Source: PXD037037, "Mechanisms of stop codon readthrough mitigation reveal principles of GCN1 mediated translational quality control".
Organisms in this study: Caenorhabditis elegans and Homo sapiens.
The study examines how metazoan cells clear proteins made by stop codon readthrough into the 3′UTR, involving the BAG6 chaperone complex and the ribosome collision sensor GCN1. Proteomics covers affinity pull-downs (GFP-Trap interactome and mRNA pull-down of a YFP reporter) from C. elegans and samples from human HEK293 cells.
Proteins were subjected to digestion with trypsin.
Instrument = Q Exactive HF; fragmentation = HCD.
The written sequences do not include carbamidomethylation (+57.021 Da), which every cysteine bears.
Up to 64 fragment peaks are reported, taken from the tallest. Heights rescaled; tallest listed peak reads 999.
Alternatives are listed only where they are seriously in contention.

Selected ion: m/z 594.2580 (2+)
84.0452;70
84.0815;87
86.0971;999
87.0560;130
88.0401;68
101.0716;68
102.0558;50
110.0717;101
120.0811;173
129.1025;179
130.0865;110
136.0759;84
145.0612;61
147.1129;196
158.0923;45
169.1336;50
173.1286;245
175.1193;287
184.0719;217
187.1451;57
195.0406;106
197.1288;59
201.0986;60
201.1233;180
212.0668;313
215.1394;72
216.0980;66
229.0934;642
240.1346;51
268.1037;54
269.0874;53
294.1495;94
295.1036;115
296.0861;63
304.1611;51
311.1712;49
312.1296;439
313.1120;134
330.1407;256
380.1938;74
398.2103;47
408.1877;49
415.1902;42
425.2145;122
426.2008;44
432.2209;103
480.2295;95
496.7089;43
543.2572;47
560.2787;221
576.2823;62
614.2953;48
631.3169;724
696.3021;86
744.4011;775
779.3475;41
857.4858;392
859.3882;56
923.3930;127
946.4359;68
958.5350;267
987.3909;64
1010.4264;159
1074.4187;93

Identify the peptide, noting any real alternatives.
ISGSM[Oxidation]TDWM[Oxidation]K (firm, 99%)

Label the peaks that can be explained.
147.1129 y1 | 294.1495 y2 | 480.2295 y3 | 696.3021 y5 | 987.3909 y8 | 1074.4187 y9 | 201.1233 b2 | 129.1025 y1-H2O | 130.0865 y1-NH3 | 923.3930 y8-CH4SO | 1010.4264 y9-CH4SO | 240.1346 b3-H2O | 173.1286 a2 | 84.0815 imm K-NH3 | 86.0971 imm L/I | 88.0401 imm D
Probable second peptide in the scan: NNTLLAQQER, charge 2, m/z 593.81; its peaks: 175.1193 y1 | 229.0934 b2 | 304.1611 y2 | 330.1407 b3 | 432.2209 y3 | 560.2787 y4 | 631.3169 y5 | 744.4011 y6 | 857.4858 y7 | 958.5350 y8